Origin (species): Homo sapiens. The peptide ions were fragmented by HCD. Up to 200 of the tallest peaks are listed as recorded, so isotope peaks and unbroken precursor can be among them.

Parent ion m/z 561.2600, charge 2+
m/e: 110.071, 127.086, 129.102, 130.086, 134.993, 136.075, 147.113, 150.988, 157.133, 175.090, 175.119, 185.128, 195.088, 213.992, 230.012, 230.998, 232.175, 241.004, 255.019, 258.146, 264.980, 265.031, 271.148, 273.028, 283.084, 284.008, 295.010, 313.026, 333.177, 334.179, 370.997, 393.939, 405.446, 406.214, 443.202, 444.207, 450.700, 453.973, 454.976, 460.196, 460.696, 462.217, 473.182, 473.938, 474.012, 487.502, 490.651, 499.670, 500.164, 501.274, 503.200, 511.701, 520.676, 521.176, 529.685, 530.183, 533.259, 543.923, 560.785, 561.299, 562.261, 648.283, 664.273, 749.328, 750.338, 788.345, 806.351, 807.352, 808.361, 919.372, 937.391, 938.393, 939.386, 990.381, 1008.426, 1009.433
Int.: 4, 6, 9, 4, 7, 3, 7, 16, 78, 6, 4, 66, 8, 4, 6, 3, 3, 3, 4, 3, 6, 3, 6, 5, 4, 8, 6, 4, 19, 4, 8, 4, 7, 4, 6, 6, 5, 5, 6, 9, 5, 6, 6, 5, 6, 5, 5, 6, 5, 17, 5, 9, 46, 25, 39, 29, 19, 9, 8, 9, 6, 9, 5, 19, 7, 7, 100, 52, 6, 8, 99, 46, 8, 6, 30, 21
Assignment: LAMGTDAEGEK - 99%
Chemical formula: C45H76N12O19S; Mass error: -1.4 ppm; Share of listed intensity explained: 60%; Backbone bonds with an ion: 9 of 10; Protein's organism: Homo sapiens; Observed mass: 1120.505 Da; Residues the ladder does not order: G9-E10
Interpreted peaks: 129.102 is y1-H2O; 130.086 is y1-NH3; 147.113 is y1; 157.133 is a2; 185.128 is b2; 258.146 is y2-H2O; 333.177 is y3; 334.179 is y3 M+1; 444.207 is y4-H2O; 460.196 is y9-H2O++; 460.696 is y9-H2O++ M+1; 462.217 is y4; 533.259 is y5; 648.283 is y6; 749.328 is y7; 750.338 is y7 M+1; 788.345 is y8-H2O; 806.351 is y8; 807.352 is y8 M+1; 808.361 is y8 M+2; 919.372 is y9-H2O; 937.391 is y9; 938.393 is y9 M+1; 1008.426 is y10; 1009.433 is y10 M+1